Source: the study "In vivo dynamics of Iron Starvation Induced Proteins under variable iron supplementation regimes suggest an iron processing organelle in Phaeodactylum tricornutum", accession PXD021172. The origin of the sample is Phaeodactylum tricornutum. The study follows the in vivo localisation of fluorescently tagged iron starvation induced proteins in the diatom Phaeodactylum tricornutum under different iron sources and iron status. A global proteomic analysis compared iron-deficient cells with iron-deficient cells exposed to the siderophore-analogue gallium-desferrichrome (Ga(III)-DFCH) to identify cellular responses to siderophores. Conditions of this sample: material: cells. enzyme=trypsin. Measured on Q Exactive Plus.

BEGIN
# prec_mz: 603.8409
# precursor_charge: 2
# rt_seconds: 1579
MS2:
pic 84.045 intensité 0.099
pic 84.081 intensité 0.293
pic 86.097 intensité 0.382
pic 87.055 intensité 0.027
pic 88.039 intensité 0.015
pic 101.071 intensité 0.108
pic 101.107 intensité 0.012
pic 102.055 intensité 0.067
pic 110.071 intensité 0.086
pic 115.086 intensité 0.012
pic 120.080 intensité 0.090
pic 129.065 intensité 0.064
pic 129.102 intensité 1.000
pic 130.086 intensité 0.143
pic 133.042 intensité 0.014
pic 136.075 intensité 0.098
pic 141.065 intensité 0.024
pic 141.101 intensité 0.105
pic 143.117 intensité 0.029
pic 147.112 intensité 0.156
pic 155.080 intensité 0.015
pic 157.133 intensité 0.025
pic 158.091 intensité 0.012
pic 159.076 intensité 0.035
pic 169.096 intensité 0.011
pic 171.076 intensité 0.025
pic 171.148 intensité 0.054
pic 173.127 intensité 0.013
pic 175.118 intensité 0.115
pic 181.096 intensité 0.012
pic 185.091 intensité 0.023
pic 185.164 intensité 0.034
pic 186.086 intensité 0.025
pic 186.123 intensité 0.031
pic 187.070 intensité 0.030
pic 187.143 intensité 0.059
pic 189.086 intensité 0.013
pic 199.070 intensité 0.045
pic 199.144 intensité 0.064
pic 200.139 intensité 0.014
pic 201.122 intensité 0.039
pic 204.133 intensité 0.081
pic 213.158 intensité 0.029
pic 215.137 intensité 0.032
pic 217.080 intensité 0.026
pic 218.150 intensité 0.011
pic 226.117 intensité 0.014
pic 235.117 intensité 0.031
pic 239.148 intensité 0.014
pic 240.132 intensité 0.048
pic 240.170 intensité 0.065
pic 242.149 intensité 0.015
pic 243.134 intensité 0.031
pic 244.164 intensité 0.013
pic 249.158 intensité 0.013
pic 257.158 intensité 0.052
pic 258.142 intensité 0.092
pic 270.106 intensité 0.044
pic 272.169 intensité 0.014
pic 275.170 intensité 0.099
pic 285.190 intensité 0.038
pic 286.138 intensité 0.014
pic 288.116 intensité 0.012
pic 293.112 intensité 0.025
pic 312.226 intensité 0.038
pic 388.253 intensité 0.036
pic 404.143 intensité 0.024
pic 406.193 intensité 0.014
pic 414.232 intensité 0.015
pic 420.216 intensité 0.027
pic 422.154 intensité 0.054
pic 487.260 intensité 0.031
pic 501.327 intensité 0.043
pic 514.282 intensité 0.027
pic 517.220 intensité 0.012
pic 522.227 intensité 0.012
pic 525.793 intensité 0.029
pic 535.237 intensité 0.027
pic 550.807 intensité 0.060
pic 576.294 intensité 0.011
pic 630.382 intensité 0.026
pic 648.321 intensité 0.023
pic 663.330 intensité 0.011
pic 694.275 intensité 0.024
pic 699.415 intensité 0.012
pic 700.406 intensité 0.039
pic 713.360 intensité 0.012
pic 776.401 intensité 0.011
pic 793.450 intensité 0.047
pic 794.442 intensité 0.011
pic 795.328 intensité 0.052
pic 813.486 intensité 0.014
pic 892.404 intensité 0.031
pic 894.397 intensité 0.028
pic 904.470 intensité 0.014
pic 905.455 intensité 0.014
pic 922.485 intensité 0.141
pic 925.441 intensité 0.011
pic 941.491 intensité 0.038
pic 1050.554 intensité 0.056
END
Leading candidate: [Carbamidomethyl]-VKEYELLQK
Certainty: good, 90%
Modified residues: carbamidomethylation on the N-terminus; Calculated monoisotopic mass: 1205.6656 Da; Precursor error: +1.4 ppm; Cleavages seen: 7 of 8; From protein: 50S ribosomal protein L5, chloroplastic (PTTT1_LOCUS32533, A0A8J9SAR4); Taxon: Phaeodactylum tricornutum; Precursor neutral mass: 1205.667 Da
Ion assignments: E-H2O immonium (84.045), K-NH3 immonium (84.081), L/I immonium (86.097), Q immonium (101.071), K immonium (101.107), E immonium (102.055), a1 (129.102), y1-NH3 (130.086), Y immonium (136.075), y1 (147.112), EL-CO internal (215.137), LQ internal (242.149), EL internal (243.134), y2-H2O (257.158), y2-NH3 (258.142), y2 (275.170), b2 (285.190), EY internal (293.112), y3 (388.253), EYE-H2O internal (404.143), YEL internal (406.193), b3 (414.232), EYE internal (422.154), y8^2 (525.793), EYEL internal (535.237), y5 (630.382), y6 (793.450), y7-H2O (904.470), y7-NH3 (905.455), y7 (922.485)